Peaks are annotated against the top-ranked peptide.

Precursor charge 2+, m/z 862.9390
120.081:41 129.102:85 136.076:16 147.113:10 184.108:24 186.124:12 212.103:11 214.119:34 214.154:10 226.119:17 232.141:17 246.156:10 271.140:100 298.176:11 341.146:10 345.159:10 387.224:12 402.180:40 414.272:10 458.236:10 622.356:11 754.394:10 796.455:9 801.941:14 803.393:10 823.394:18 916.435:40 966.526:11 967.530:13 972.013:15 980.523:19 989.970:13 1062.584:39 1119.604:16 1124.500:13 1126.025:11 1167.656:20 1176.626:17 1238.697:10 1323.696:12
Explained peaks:
147.113 → y1
622.356 → y5
1062.584 → y9
1176.626 → y10
1323.696 → y11
271.140 → b2
402.180 → b3
129.102 → a1
184.108 → int(NP-CO)
212.103 → int(NP)
120.081 → imm. F
136.076 → imm. Y
Likeliest peptide: [Carbamidomethyl]-VNMFNPTLEAQYIK - speculative
Measured neutral mass: 1723.863 Da

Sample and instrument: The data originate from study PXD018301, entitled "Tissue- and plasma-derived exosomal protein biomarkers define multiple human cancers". Organisms in this study: Homo sapiens and Mus musculus. The study profiles the proteome of exosomes and exomeres from cancer cell lines, tissue explants, plasma and other bodily fluids to find pan-exosome markers and cancer-specific exosomal protein biomarkers. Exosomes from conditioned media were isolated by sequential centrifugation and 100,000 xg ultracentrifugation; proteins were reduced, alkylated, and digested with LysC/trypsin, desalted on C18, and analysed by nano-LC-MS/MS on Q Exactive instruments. Experimental condition: strain: AsPC-1 (pancreatic cancer cell line); material: exosomes from cell culture supernatant; extract: sequential ultracentrifugation, tryptic digest. The sample was digested using trypsin. Fragmented using HCD.